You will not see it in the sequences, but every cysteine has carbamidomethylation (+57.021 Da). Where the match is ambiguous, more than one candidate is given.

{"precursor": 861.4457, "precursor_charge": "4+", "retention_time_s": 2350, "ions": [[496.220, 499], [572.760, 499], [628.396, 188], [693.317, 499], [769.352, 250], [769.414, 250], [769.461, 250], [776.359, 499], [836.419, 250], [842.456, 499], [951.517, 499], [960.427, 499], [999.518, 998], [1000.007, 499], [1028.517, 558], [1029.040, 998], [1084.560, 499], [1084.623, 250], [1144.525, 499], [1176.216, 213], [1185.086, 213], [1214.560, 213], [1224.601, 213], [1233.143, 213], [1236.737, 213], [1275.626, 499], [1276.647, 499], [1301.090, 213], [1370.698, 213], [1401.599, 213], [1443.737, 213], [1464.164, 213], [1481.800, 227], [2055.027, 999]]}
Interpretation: FPEFATTPSPSLLGPSSDLFDDIVSPPVTRPR, 60%
Neutral mass: 3441.754 Da
Fragment annotation: y5 = 628.396 | y18^2 = 999.518 | y19 = 2055.027 | y20^2 = 1084.560 | y23^2 = 1233.143 | y24^2 = 1276.647 | b6 = 693.317 | b12 = 1275.626 | y13-NH3 = 1481.800 | b7-H2O = 776.359 | b9-H2O = 960.427 | b11-H2O = 1144.525 | b13-H2O = 1370.698

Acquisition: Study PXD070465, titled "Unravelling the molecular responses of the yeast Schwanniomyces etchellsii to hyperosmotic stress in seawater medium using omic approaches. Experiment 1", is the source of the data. Cells lysed, protein cleaned on 1D SDS-PAGE gel, trypsin digestion; nanoLC C18, 45 min gradient, TripleTOF 6600plus in SWATH mode, spectral library from gel slices. Recorded for this sample: organism: Schwanniomyces etchellsii; strain: CECT 11406; material: yeast cells. The digesting enzyme was trypsin. The peptides were measured on TripleTOF 6600+.